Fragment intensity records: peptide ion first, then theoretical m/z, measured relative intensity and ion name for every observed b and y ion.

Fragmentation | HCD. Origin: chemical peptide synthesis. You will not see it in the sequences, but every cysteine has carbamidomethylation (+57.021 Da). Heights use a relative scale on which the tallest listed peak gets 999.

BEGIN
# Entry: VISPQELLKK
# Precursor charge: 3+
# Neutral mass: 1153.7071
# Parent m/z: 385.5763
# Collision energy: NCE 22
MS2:
(147.113; 31) <y1>
(213.160; 113) <b2>
(275.208; 11) <y2>
(300.192; 12) <b3>
(379.742; 12) <y6²⁺>
(388.292; 17) <y3>
(428.269; 198) <y7²⁺>
(471.785; 999) <y8²⁺>
(501.376; 17) <y4>
(528.327; 189) <y9²⁺>
(630.419; 22) <y5>
(758.477; 19) <y6>
(855.530; 24) <y7>
(942.562; 4) <y8>
END

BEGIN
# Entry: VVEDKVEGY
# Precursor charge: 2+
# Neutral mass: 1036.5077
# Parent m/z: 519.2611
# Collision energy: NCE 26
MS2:
(182.081; 60) <y1>
(199.144; 344) <b2>
(239.103; 69) <y2>
(328.187; 20) <b3>
(368.145; 8) <y3>
(400.213; 3) <b7²⁺>
(420.193; 5) <y7²⁺>
(428.724; 3) <b8²⁺>
(443.214; 7) <b4>
(467.214; 9) <y4>
(469.727; 62) <y8²⁺>
(571.309; 30) <b5>
(595.309; 36) <y5>
(670.377; 25) <b6>
(710.336; 142) <y6>
(799.420; 59) <b7>
(839.378; 999) <y7>
(856.441; 36) <b8>
(938.447; 173) <y8>
END

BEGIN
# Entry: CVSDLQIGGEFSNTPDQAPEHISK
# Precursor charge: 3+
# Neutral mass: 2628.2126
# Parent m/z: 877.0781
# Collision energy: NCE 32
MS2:
(147.113; 79) <y1>
(234.145; 203) <y2>
(260.106; 647) <b2>
(347.138; 182) <b3>
(347.229; 97) <y3>
(455.243; 18) <y8²⁺>
(462.165; 342) <b4>
(484.288; 170) <y4>
(561.283; 223) <y10²⁺>
(575.249; 160) <b5>
(611.807; 76) <y11²⁺>
(703.308; 213) <b6>
(710.383; 806) <y6>
(781.420; 271) <y7>
(785.878; 40) <y14²⁺>
(816.392; 123) <b7>
(873.413; 30) <b8>
(907.421; 147) <y17²⁺>
(909.479; 145) <y8>
(963.963; 148) <y18²⁺>
(1024.506; 95) <y9>
(1027.993; 70) <y19²⁺>
(1059.478; 85) <b10>
(1084.535; 35) <y20²⁺>
(1121.559; 999) <y10>
(1185.564; 163) <y22²⁺>
(1222.606; 121) <y11>
(1336.649; 41) <y12>
(1423.681; 145) <y13>
(1570.750; 36) <y14>
(1813.835; 28) <y17>
END

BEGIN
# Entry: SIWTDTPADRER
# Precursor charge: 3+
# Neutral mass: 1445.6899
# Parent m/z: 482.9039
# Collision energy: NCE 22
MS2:
(175.119; 4) <y1>
(201.123; 100) <b2>
(230.635; 3) <y3²⁺>
(372.193; 5) <y6²⁺>
(387.203; 11) <b3>
(422.717; 59) <y7²⁺>
(460.263; 5) <y3>
(480.231; 64) <y8²⁺>
(488.250; 4) <b4>
(530.755; 175) <y9²⁺>
(623.794; 999) <y10²⁺>
(680.336; 2) <y11²⁺>
END

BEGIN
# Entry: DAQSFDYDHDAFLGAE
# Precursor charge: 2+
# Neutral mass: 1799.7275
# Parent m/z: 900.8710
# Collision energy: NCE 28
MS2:
(148.060; 999) <y1>
(187.071; 215) <b2>
(219.098; 483) <y2>
(276.119; 427) <y3>
(315.130; 286) <b3>
(389.203; 392) <y4>
(402.162; 164) <b4>
(536.271; 67) <y5>
(540.207; 19) <b9²⁺>
(549.230; 22) <b5>
(597.720; 19) <b10²⁺>
(633.239; 116) <b11²⁺>
(664.257; 40) <b6>
(706.773; 107) <b12²⁺>
(763.315; 49) <b13²⁺>
(791.826; 133) <b14²⁺>
(827.344; 70) <b15²⁺>
(859.394; 60) <y8>
(974.421; 60) <y9>
(1079.406; 89) <b9>
(1137.485; 69) <y10>
(1194.433; 141) <b10>
(1252.512; 210) <y11>
(1265.471; 483) <b11>
(1399.580; 105) <y12>
(1412.539; 740) <b12>
(1486.612; 225) <y13>
(1525.623; 409) <b13>
(1582.645; 134) <b14>
(1653.682; 39) <b15>
END

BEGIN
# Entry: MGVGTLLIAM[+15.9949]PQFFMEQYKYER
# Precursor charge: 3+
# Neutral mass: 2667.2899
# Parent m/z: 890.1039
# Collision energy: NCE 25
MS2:
(175.119; 136) <y1>
(189.069; 551) <b2>
(288.138; 272) <b3>
(345.159; 121) <b4>
(446.207; 166) <b5>
(467.225; 140) <y3>
(559.291; 239) <b6>
(672.375; 401) <b7>
(758.383; 99) <y5>
(785.459; 195) <b8>
(833.390; 999) <y12²⁺>
(886.442; 125) <y6>
(906.908; 373) <y13²⁺>
(942.426; 869) <y14²⁺>
(998.968; 900) <y15²⁺>
(1055.510; 793) <y16²⁺>
(1112.052; 271) <y17²⁺>
(1191.087; 275) <y19²⁺>
(1440.662; 112) <y10>
(1665.773; 145) <y12>
END

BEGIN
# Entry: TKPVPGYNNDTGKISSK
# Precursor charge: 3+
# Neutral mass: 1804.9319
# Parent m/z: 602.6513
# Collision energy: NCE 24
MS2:
(147.113; 7) <y1>
(230.150; 355) <b2>
(234.145; 6) <y2>
(321.177; 17) <y3>
(327.203; 3) <b3>
(360.716; 10) <y7²⁺>
(418.230; 2) <y8²⁺>
(426.271; 23) <b4>
(434.261; 11) <y4>
(475.251; 5) <y9²⁺>
(486.251; 3) <b9²⁺>
(532.273; 9) <y10²⁺>
(543.764; 3) <b10²⁺>
(594.288; 45) <b11²⁺>
(613.804; 5) <y11²⁺>
(619.377; 11) <y6>
(642.315; 9) <y12²⁺>
(690.841; 861) <y13²⁺>
(720.425; 24) <y7>
(740.376; 28) <y14²⁺>
(743.388; 8) <b14²⁺>
(743.409; 8) <b7>
(788.902; 999) <y15²⁺>
(830.420; 4) <b16²⁺>
(835.452; 9) <y8>
(949.495; 7) <y9>
(1063.538; 5) <y10>
(1086.521; 3) <b10>
(1283.623; 4) <y12>
(1380.675; 23) <y13>
END

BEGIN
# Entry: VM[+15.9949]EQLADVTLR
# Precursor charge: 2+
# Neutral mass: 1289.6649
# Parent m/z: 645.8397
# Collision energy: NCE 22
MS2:
(175.119; 102) <y1>
(247.111; 823) <b2>
(288.203; 78) <y2>
(376.154; 285) <b3>
(389.251; 314) <y3>
(394.237; 3) <y7²⁺>
(458.267; 8) <y8²⁺>
(488.319; 193) <y4>
(504.212; 306) <b4>
(522.788; 32) <y9²⁺>
(596.306; 484) <y10²⁺>
(603.346; 384) <y5>
(617.296; 382) <b5>
(674.383; 851) <y6>
(688.333; 147) <b6>
(787.467; 451) <y7>
(803.360; 85) <b7>
(902.429; 87) <b8>
(915.526; 282) <y8>
(1003.477; 25) <b9>
(1044.568; 999) <y9>
(1116.561; 19) <b10>
(1191.604; 13) <y10>
END

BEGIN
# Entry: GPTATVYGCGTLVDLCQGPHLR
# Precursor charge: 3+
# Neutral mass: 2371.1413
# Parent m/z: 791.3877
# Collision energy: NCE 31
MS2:
(155.081; 263) <b2>
(175.119; 380) <y1>
(256.129; 286) <b3>
(261.661; 42) <y4²⁺>
(288.203; 256) <y2>
(290.172; 81) <y5²⁺>
(327.166; 187) <b4>
(428.214; 196) <b5>
(434.216; 183) <y7²⁺>
(490.758; 178) <y8²⁺>
(522.315; 418) <y4>
(527.282; 137) <b6>
(548.272; 180) <y9²⁺>
(579.336; 757) <y5>
(597.806; 98) <y10²⁺>
(654.348; 107) <y11²⁺>
(690.346; 135) <b7>
(704.872; 44) <y12²⁺>
(707.395; 495) <y6>
(733.383; 185) <y13²⁺>
(813.398; 207) <y14²⁺>
(841.909; 696) <y15²⁺>
(867.425; 805) <y7>
(923.440; 770) <y16²⁺>
(980.509; 503) <y8>
(1059.017; 115) <y19²⁺>
(1095.536; 999) <y9>
(1178.551; 64) <b12>
(1194.605; 495) <y10>
(1307.689; 202) <y11>
(1408.737; 65) <y12>
(1465.758; 110) <y13>
(1682.810; 61) <y15>
END

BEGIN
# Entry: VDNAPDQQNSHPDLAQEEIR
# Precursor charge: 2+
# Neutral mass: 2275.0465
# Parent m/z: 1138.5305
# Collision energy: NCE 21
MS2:
(175.119; 289) <y1>
(288.203; 131) <y2>
(400.183; 85) <b4>
(417.246; 78) <y3>
(546.288; 89) <y4>
(745.384; 174) <y6>
(832.903; 351) <y14²⁺>
(858.468; 201) <y7>
(938.943; 625) <y16²⁺>
(974.461; 130) <y17²⁺>
(1031.483; 999) <y18²⁺>
(1070.548; 839) <y9>
(1206.513; 627) <b11>
(1294.639; 93) <y11>
(1418.593; 209) <b13>
(1664.799; 93) <y14>
(1859.815; 108) <b17>
(1988.858; 131) <b18>
END

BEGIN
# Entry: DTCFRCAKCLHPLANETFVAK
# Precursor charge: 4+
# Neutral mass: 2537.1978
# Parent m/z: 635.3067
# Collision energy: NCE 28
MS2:
(147.113; 260) <y1>
(217.082; 117) <b2>
(218.150; 144) <y2>
(317.218; 59) <y3>
(464.287; 47) <y4>
(483.878; 116) <b11³⁺>
(516.229; 77) <b12³⁺>
(545.301; 647) <y10²⁺>
(553.923; 217) <b13³⁺>
(565.334; 79) <y5>
(577.602; 97) <b14³⁺>
(658.631; 68) <b16³⁺>
(672.349; 38) <y17³⁺>
(721.371; 83) <y18³⁺>
(725.313; 999) <b11²⁺>
(750.387; 52) <y13²⁺>
(774.715; 263) <y19³⁺>
(808.420; 162) <y7>
(879.457; 358) <y8>
(992.541; 50) <y9>
(1089.594; 58) <y10>
(1111.501; 55) <b18²⁺>
END

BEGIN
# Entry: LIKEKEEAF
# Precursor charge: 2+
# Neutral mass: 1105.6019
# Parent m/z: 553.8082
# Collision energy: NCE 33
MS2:
(166.086; 422) <y1>
(227.175; 145) <b2>
(237.123; 147) <y2>
(366.166; 10) <y3>
(371.229; 26) <b6²⁺>
(435.750; 35) <b7²⁺>
(440.724; 374) <y7²⁺>
(471.269; 80) <b8²⁺>
(484.313; 51) <b4>
(495.209; 11) <y4>
(497.266; 230) <y8²⁺>
(612.408; 23) <b5>
(623.304; 154) <y5>
(741.451; 27) <b6>
(752.346; 264) <y6>
(870.493; 49) <b7>
(880.441; 999) <y7>
(941.530; 83) <b8>
(993.525; 107) <y8>
END